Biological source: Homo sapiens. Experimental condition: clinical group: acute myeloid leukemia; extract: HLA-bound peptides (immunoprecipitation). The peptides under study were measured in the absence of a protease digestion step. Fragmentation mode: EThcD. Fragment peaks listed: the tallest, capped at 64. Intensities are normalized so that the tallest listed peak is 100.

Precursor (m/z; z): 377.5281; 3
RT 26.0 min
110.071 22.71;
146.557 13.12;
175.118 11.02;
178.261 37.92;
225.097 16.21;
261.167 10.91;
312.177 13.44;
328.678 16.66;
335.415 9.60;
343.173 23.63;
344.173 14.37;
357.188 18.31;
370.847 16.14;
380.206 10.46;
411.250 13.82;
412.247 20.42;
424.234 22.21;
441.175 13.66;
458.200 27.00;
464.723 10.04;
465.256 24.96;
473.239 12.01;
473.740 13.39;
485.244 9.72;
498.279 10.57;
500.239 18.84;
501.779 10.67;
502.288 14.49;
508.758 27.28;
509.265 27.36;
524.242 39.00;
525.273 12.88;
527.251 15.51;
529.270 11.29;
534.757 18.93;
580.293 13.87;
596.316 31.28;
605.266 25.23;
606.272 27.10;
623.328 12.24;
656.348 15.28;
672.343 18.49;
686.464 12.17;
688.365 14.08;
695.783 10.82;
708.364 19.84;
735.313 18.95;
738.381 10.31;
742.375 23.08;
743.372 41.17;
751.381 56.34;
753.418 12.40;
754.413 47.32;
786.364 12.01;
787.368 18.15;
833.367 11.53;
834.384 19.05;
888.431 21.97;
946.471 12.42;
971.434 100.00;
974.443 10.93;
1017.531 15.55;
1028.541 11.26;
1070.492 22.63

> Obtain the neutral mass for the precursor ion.
From (m/z − 1.00728) × 3 we get 1129.562 Da.

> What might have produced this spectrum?
1. SRYQAQHGAL | firm

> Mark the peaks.
* 110.07 = H immonium
* 261.17 = c2
* 424.23 = c3
* 464.72 = b8++
* 473.24 = c8++
* 473.74 = c8++ iso1
* 500.24 = b9++
* 508.76 = c9++
* 509.27 = z5
* 525.27 = y5
* 580.29 = z6
* 596.32 = y6
* 623.33 = c5
* 708.36 = z7
* 751.38 = c6
* 888.43 = c7

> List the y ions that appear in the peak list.
y5 and y6.

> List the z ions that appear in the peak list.
z5, z6 and z7.